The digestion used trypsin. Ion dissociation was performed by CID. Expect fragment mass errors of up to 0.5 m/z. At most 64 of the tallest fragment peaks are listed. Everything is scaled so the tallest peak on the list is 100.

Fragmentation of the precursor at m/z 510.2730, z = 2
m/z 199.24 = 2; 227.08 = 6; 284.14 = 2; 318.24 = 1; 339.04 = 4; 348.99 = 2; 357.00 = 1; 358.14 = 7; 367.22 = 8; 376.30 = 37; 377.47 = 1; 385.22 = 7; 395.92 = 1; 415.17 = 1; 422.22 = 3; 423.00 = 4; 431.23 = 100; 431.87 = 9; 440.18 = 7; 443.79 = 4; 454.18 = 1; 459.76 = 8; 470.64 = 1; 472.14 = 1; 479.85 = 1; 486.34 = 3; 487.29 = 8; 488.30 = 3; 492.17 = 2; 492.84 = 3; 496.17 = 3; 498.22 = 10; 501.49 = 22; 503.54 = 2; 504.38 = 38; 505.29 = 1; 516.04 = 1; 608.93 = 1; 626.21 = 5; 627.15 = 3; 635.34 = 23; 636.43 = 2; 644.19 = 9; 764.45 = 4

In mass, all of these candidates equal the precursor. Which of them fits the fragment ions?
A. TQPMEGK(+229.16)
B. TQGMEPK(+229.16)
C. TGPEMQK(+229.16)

Select C (TGPEMQK(+229.16)).

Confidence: very strong
Peaks accounted for: b4-H2O+ = 367.22; y1+ = 376.30; y1+ isotope = 377.47; b4+ = 385.22; y5++ = 431.23; y6++ = 459.76; y2-H2O+ = 486.34; y2-NH3+ = 487.29; b5-H2O+ = 498.22; precursor-H2O++ = 501.49; y2+ = 504.38; y2+ isotope = 505.29; b6-H2O+ = 626.21; y3+ = 635.34; y3+ isotope = 636.43; b6+ = 644.19; y4+ = 764.45